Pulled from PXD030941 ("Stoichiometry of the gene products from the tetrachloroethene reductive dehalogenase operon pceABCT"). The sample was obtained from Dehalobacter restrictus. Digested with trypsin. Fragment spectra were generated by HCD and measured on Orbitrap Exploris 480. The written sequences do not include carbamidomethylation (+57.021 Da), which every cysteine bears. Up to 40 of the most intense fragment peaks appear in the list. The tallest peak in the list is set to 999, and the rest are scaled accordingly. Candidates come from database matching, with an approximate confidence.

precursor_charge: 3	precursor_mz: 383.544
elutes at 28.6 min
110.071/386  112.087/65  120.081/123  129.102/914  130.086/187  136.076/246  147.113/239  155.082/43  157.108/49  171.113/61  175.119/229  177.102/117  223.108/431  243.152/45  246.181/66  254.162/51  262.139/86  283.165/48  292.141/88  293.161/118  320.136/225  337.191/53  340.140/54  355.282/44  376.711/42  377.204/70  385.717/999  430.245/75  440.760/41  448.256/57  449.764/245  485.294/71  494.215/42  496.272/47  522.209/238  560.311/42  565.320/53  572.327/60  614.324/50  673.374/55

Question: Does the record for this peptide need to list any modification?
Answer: Negative.

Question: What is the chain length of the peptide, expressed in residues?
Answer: The peptide has 10 residues.

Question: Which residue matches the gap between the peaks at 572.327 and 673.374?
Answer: It works out to 101.047, which fits threonine (T) (residue mass 101.048).

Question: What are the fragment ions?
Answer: y1 at 175.12; y4 at 485.29; y4(2+) at 243.15; y5 at 572.33; y6 at 673.37; y6(2+) at 337.19; y7(2+) at 385.72; y8(2+) at 449.76; y1-H2O at 157.11; y7-H2O(2+) at 376.71; y7-NH3(2+) at 377.20; y8-H2O(2+) at 440.76; a2 at 223.11; internal PG at 155.08; imm. R-NH3 at 112.09; imm. Y at 136.08

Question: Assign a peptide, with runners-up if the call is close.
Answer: {"SYKPTSPGRR": "firm, 99%"}

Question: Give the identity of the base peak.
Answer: The peak at m/z 385.717 comes from y7(2+), that is, the last 7 residues (PTSPGRR), charge 2+.